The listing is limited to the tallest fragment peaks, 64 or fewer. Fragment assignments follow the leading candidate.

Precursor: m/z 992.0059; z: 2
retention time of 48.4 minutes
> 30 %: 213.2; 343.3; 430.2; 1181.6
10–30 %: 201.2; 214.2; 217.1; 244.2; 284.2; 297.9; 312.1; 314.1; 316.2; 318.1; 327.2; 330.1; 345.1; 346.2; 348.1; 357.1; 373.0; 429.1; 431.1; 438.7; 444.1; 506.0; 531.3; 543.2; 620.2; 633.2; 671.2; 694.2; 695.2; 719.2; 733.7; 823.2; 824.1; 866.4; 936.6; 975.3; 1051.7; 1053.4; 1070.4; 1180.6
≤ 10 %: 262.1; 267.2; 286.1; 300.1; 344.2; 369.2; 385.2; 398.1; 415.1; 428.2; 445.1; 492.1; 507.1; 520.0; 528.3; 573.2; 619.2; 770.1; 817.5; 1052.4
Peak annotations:
mz,ion
343.3,y3
430.2,y4
531.3,y5
694.2,y6
936.6,y8
1051.7,y9
1180.6,y10
213.2,b2
312.1,b3
528.3,b5
284.2,a3
Candidates, best first: {"VLVTDQFEDIEYTSPVK": 0.99}
Mods: none
Calculated mass: 1981.9884 Da
Precursor mass error: +4.4 ppm
Explained intensity: 33%
Source protein: Putative cysteine protease YraA (yraA, O06006)
Location: 7-23
Taxon: Bacillus subtilis
Residues whose order the peaks leave open: V1-L2, T4-D5, Q6-F7, I10-E11, P15-K17

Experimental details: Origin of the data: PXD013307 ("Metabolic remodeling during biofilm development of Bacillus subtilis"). The biological material was derived from Bacillus subtilis subsp. subtilis NCIB 3610 = ATCC 6051 = DSM 10. Experimental condition: strain: NCIB 3610; material: pellicle biofilm cells; time: 32 h. Enzyme used for proteolysis: trypsin. The fragments were produced by HCD. Fragment tolerance: 0.5 m/z.